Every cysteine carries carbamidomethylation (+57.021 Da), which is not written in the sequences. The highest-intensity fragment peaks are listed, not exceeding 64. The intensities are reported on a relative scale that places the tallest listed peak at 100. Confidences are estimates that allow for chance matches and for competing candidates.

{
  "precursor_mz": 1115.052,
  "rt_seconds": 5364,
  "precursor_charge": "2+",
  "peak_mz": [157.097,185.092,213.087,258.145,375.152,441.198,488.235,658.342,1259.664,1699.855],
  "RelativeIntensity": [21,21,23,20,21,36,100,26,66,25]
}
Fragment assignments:
488.235  y4
658.342  y6
157.097  b2
258.145  b3
185.092  internal DP-CO
213.087  internal DP
375.152  internal TTGD
441.198  internal DPDI
First choice: GVTTGDPDIDPNLLYGLPDEK (prob. 60%); or anything else (prob. 40%)
Measured neutral mass: 2228.089 Da

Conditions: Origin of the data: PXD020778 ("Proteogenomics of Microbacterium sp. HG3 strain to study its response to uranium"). organism=Microbacterium sp. Recorded for this sample: strain: HG3. Digested with trypsin. Acquisition instrument: Q Exactive HF.